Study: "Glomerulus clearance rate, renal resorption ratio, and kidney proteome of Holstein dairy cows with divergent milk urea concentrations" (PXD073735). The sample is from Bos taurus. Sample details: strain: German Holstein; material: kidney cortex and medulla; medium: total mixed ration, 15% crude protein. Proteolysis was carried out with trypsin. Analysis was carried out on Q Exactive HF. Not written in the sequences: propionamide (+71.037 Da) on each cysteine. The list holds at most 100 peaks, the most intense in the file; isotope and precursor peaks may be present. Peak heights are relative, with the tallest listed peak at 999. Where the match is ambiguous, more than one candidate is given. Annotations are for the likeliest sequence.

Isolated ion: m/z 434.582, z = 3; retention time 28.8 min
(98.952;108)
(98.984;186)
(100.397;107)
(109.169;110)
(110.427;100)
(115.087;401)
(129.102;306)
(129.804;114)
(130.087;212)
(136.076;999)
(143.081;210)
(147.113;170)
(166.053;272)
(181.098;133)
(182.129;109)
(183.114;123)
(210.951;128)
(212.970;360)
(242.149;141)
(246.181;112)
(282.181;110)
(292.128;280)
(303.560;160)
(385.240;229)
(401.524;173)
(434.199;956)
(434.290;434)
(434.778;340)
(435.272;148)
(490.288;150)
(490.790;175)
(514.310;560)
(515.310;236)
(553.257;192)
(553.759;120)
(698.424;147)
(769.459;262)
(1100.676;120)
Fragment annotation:
m/z 514.310: y5
m/z 698.424: y7 +AL
m/z 769.459: y8 +A
m/z 385.240: y8(2+)
m/z 143.081: b2 +AA
m/z 490.288: y10-NH3(2+)
m/z 115.087: a2
m/z 242.149: internal VAA
m/z 282.181: internal ALP
m/z 292.128: internal YQ
m/z 136.076: imm. Y
m/z 490.790: y10-NH3(2+)+i
m/z 515.310: y5+i
Possible sequences:
* AAYQVAALPKGGR (confidence 90%)
Calculated mass: 1300.7252 Da | Intensity explained: 42% | Bonds covered: 4 of 12 | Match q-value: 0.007 | Source protein: 2-iminobutanoate/2-iminopropanoate deaminase (RIDA, Q3T114) | Measured neutral mass: 1300.724 Da